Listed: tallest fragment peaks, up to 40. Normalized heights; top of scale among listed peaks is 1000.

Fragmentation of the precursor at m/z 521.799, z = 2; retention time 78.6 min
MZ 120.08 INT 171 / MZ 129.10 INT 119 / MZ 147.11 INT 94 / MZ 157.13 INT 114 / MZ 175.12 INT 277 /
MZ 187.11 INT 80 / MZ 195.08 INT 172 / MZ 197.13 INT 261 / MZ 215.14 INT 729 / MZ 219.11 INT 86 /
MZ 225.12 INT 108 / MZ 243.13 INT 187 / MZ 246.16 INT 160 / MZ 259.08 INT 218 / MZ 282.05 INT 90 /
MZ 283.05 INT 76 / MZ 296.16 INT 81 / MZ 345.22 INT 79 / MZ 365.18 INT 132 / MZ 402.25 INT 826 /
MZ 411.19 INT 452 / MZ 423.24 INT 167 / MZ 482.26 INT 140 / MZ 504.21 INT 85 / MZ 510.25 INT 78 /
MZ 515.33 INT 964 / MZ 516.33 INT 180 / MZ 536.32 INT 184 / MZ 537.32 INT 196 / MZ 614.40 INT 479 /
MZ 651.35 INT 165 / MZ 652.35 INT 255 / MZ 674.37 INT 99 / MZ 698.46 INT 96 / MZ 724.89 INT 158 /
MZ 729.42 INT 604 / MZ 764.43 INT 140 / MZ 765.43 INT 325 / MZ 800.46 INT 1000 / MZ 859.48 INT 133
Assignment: ELADVLGVAR (firm)
Modified residues: none
Chemical formula: C45H79N13O15
Calculated monoisotopic mass: 1041.5819 Da
Bond coverage: 8 of 9
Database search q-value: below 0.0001
Protein match: Uncharacterized protein Rv2226 (Rv2226, P9WLH9)
Measured neutral mass: 1041.583 Da
Stretches of unproven order: E1-L2
Matched peaks: y1 at 175.12; a2 at 215.14; b2-H2O at 225.12; b2 at 243.13; y2 at 246.16; b3-H2O at 296.16; y3 at 345.22; y4 at 402.25; b4-H2O at 411.19; b5-H2O at 510.25; y5 at 515.33; y6 at 614.40; y7 at 729.42; y8 at 800.46
Probable co-eluting peptide: EM[+15.9949]LDLFTR, charge 2, m/z 520.76; its peaks: y3 at 423.24; y4 at 536.32; y5 at 651.35; y6 at 764.43

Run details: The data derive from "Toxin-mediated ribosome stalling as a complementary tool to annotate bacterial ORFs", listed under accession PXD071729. Sample origin: Mycobacterium tuberculosis H37Rv. Protease for the digest: trypsin. Source instrument: Orbitrap Eclipse.